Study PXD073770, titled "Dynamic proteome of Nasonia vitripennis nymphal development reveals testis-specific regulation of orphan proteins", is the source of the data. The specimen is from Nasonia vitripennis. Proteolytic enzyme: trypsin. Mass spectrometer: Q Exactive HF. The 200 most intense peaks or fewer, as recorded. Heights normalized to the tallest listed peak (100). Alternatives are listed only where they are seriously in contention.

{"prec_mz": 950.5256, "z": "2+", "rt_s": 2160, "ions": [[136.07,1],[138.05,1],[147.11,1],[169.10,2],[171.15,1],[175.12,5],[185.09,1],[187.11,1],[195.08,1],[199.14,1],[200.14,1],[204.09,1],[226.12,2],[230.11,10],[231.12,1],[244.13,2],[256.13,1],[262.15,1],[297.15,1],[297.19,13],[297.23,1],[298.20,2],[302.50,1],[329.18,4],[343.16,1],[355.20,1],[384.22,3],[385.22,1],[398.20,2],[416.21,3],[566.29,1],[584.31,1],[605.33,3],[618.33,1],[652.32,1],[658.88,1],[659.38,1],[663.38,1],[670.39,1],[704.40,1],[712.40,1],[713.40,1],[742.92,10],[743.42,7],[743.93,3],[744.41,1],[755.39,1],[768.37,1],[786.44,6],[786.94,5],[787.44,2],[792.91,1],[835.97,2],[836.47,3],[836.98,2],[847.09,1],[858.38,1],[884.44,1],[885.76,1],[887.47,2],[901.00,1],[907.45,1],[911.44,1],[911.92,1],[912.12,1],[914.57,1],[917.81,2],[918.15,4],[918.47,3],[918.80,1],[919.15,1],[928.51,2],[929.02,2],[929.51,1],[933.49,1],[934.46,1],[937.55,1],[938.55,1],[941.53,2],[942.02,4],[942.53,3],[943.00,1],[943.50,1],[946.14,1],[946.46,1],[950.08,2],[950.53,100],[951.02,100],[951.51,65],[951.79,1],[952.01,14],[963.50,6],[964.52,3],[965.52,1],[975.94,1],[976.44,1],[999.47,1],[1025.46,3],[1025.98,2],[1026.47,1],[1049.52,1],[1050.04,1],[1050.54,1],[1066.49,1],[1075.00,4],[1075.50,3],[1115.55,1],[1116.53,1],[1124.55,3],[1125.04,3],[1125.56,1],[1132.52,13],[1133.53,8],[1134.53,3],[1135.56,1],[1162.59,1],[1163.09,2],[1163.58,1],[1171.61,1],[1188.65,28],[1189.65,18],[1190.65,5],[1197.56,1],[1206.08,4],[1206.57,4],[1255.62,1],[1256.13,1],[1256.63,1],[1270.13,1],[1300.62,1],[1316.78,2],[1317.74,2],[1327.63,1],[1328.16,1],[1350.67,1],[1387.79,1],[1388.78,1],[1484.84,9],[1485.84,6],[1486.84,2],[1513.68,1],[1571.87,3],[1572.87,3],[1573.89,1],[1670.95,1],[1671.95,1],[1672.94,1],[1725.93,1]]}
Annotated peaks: 175.12: y1+ +R, 652.32: y4+ +QWY, 963.50: y7+ +PTI, 1188.65: y9+ +PK, 658.88: y10++ +K, 1387.79: y11+ +A, 1484.84: y12+ +P, 742.92: y12++, 1571.87: y13+ +S, 786.44: y13++, 1670.95: y14+ +V, 835.97: y14++, 230.11: b2+ +TQ, 329.18: b3+ +V, 416.21: b4+ +S, 584.31: b6+ +PA, 712.40: b7+ +K, 937.55: b9+ +PK, 1725.93: b15+, 398.20: b4-H2O+, 566.29: b6-H2O+, 941.53: parent-H2O++, 942.02: parent-NH3++, 950.53: parent++, 169.10: PA internal, 185.09: SP internal, 187.11: VS internal, 200.14: AK internal, 256.13: SPA internal, 297.19: PAK internal, 355.20: VSPA internal, 384.22: SPAK internal, 136.07: Y immonium, 231.12: b2+ iso1, 298.20: PAK internal iso1, 385.22: SPAK internal iso1, 659.38: y10++ iso1, 713.40: b7+ iso1, 743.42: y12++ iso1, 743.93: y12++ iso2, 786.94: y13++ iso1, 787.44: y13++ iso2, 836.47: y14++ iso1, 938.55: b9+ iso1, 942.53: parent-NH3++ iso1, 951.02: parent++ iso1, 964.52: y7+ iso1, 965.52: y7+ iso2, 1189.65: y9+ iso1, 1190.65: y9+ iso2, 1388.78: y11+ iso1, 1485.84: y12+ iso1, 1486.84: y12+ iso2, 1572.87: y13+ iso1, 1573.89: y13+ iso2, 1671.95: y14+ iso1, 1672.94: y14+ iso2
Top candidate: TQVSPAKPKPTIQWYR
Match probability: 99%
PTMs: none
Molecular formula: C88H138N24O23
Calculated monoisotopic mass: 1899.0367 Da
Share of listed intensity explained: 65%
Bonds covered: 9 of 15
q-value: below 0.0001
Neutral mass: 1899.037 Da
Residues the ladder does not order: T1-Q2, P8-K9, P10-I12, Q13-Y15